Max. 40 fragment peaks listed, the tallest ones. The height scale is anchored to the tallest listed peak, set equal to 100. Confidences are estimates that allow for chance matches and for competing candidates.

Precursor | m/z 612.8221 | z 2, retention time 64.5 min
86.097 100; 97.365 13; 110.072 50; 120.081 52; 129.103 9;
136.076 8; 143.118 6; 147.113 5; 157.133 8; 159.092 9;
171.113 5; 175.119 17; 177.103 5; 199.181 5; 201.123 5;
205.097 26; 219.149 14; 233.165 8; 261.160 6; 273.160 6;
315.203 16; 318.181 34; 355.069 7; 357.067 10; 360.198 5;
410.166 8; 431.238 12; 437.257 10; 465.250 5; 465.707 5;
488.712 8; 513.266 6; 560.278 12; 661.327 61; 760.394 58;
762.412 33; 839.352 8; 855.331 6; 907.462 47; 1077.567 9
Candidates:
  FGLFVTEAGQR	secure
Modified residues: none; Formula: C56H85N15O16; Mass error: -0.2 ppm; Share of listed intensity explained: 67%; Bond coverage: 9 of 10; Neutral mass: 1223.630 Da
Assigned peaks: 86.10 [immonium L/I] | 120.08 [immonium F] | 143.12 [int(GL-28)] | 171.11 [int(GL)] | 175.12 [y1] | 177.10 [a2] | 201.12 [int(VT)] | 205.10 [b2] | 233.17 [int(LF-28)] | 261.16 [int(LF)] | 318.18 [b3] | 360.20 [y3] | 431.24 [y4] | 437.26 [a4] | 465.25 [b4] | 560.28 [y5] | 661.33 [y6] | 760.39 [y7] | 907.46 [y8] | 1077.57 [y10]

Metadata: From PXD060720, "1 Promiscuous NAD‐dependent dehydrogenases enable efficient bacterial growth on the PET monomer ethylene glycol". The origin of the sample is Paracoccus denitrificans SD1. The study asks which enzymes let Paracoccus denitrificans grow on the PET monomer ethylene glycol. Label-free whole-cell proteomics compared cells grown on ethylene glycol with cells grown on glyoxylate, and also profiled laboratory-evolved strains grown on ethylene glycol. Conditions of this sample: material: cells. The proteins were cleaved with trypsin. Data were collected with HCD fragmentation on Orbitrap Exploris 480.